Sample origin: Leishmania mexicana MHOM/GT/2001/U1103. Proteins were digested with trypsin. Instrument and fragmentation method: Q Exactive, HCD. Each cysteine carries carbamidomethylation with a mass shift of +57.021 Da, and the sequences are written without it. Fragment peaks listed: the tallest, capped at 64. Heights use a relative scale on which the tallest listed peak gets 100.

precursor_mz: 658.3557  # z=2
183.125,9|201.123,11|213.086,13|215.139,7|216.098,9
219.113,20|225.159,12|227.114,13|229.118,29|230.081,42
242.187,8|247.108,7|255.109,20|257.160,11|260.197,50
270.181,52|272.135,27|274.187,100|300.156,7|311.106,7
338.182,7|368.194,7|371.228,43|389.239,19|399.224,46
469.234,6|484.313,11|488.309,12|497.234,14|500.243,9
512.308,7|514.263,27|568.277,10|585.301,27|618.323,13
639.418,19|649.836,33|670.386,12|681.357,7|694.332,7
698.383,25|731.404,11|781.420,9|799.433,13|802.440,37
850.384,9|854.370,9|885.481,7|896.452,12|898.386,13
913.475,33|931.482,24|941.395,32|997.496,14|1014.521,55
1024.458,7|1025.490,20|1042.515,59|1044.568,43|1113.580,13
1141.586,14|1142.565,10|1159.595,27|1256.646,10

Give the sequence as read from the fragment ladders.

The precursor at m/z 658.3557, charge 2+, has a neutral mass of 1314.697 Da.

y ladder as read from the C-terminus, with water plus a proton (19.018) as the base:
y2 274.187: +255.169 = a gap, perhaps R + V
y? 618.323: +344.136 = residues left unassigned
y? 731.404: +113.081 = L/I
y? 802.440: +71.036 = A
y? 931.482: +129.042 = E
y? 1044.568: +113.086 = L/I
y? 1159.595: +115.027 = D
From the last y ion to the intact peptide (MH+): 156.11 = R

Reading from the N-terminal end, the b series starts at a proton (1.007):
b2 272.135: +271.128 = a gap, perhaps D + R
b4 514.263: +242.128 = a gap, perhaps E + L/I, or K + N
b5 585.301: +71.038 = A
b6 698.383: +113.082 = L/I
b7 799.433: +101.050 = T
b8 913.475: +114.042 = N
b9 1042.515: +129.040 = E
b10 1141.586: +99.071 = V
Delta (MH+ - H2O - last b): 156.11 = R

Answer: the peptide is RDIEALTNEVR, with calculated mass 1314.689 Da. The mass differences alone cannot distinguish L from I.

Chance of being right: 0.99
Assigned peaks:
ion	m/z
y(2) +VR	274.19
y(5) +TNE	618.32
y(6) +L	731.40
y(7) +A	802.44
y(8) +E	931.48
y(9) +I	1044.57
y(10) +D	1159.60
b(2) +RD	272.14
b(4) +IE	514.26
b(5) +A	585.30
b(6) +L	698.38
b(7) +T	799.43
b(8) +N	913.48
b(9) +E	1042.52
b(10) +V	1141.59
y(2)-17	257.16
y(4)-17	500.24
y(10)-17	1142.57
b(2)-17	255.11
b(3)-17	368.19
b(4)-17	497.23
b(5)-17	568.28
b(6)-17	681.36
b(7)-18	781.42
b(8)-17	896.45
b(9)-17	1025.49
a(6)	670.39
a(8)	885.48
a(9)	1014.52
precursor-17^2+	649.84
DI-28 internal	201.12
LT internal	215.14
TN internal	216.10
DI internal	229.12